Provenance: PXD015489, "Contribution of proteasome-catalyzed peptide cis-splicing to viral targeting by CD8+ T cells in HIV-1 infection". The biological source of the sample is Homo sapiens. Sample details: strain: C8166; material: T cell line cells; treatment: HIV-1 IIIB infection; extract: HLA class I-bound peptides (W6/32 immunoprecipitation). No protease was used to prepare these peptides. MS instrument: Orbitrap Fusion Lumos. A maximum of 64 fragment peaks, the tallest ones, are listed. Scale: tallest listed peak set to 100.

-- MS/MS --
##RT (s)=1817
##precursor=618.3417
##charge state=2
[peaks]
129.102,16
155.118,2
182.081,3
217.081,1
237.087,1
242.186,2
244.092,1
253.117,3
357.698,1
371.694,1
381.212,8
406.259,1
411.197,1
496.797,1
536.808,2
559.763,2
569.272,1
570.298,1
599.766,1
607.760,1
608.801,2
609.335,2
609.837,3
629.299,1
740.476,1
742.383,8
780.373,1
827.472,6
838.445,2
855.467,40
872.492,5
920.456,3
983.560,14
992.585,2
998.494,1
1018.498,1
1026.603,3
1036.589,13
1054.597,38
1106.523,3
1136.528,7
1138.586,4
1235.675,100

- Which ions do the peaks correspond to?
  182.081 y1 +Y, 253.117 y2 +A, 381.212 y3 +K, 992.585 y8, 496.797 y8++, 244.092 b2 +NE, 629.299 b5 +QRT, 742.383 b6 +L, 371.694 b6++, 855.467 b7 +I, 983.560 b8 +K, 1054.597 b9 +A, 838.445 b7-NH3, 1036.589 b9-H2O, 827.472 a7, 1026.603 a9, 609.335 prec-H2O++, 1235.675 prec, 242.186 internal IK

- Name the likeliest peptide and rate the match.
  NEQRTLIKAY [high, 99%]

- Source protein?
  P2X purinoceptor 4 (P2RX4, Q99571), residues 306 to 315.